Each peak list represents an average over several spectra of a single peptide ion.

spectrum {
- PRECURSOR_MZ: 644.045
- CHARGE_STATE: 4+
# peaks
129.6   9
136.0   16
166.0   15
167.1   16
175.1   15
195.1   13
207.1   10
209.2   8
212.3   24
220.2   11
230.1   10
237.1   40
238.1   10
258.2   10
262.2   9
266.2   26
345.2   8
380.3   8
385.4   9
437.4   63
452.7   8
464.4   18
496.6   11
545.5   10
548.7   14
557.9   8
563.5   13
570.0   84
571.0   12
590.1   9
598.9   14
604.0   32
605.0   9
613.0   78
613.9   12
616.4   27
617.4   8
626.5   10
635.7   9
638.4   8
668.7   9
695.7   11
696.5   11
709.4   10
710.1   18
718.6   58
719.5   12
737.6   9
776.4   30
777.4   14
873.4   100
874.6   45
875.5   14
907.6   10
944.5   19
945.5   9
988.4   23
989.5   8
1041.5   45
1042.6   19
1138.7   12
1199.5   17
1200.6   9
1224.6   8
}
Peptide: VHTEGC[+57.0215]AHFGQPNPPAPC[+57.0215]AC[+57.0215]PLR, probability 99%
Elemental formula: C109H165N35O32S3; Share of listed intensity explained: 59%
Peak annotations: y1 175.1; y3 385.4; y4 545.5; y5 616.4; y6 776.4; y7 873.4; y7 2+ 437.4; y8 944.5; y9 1041.5; y10 1138.7; y10 2+ 570.0; b2 237.1; b11 1224.6; b11 2+ 613.0; b13 2+ 718.6; b11-H2O 2+ 604.0; b13-H2O 2+ 709.4; a2 209.2; y5 iso1 617.4; y6 iso1 777.4; y7 iso1 874.6; y9 iso1 1042.6

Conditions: Species of origin: Zea mays. The experiment used HCD for fragmentation. Low-resolution MS/MS; allow 0.5 m/z on fragment masses.